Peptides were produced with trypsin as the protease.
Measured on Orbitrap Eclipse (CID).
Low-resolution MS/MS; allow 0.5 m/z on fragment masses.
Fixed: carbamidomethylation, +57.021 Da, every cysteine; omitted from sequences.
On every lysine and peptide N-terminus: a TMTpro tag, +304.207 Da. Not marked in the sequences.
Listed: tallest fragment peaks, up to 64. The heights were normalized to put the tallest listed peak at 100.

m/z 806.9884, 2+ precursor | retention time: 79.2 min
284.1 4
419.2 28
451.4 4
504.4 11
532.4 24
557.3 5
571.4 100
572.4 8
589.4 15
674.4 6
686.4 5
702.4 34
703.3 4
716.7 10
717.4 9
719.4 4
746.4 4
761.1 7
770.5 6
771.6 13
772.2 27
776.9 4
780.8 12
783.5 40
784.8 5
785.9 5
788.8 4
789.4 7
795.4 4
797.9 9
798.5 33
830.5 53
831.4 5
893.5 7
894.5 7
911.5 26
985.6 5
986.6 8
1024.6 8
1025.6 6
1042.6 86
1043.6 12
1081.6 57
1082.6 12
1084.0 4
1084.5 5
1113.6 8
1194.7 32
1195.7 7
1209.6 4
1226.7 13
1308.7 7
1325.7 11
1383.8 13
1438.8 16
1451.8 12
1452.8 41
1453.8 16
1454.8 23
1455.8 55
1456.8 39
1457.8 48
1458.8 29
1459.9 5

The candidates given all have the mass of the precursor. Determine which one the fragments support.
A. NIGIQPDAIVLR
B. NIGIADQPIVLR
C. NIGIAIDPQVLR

A fits best. The b and y ion matches total 17 for A, 12 for B and 11 for C.

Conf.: very high
Fragment matches:
- 419.2: b1
- 504.4: a2
- 532.4: b2
- 571.4: y5
- 589.4: b3
- 674.4: a4
- 686.4: y6
- 702.4: b4
- 703.3: b4 iso1
- 783.5: y7
- 797.9: precursor-18^2
- 830.5: b5
- 831.4: b5 iso1
- 893.5: y8-18
- 911.5: y8
- 1024.6: y9
- 1042.6: b7
- 1043.6: b7 iso1
- 1081.6: y10
- 1082.6: y10 iso1
- 1113.6: b8
- 1194.7: y11
- 1195.7: y11 iso1
- 1209.6: b9-17
- 1226.7: b9
- 1308.7: b10-17
- 1325.7: b10
- 1438.8: b11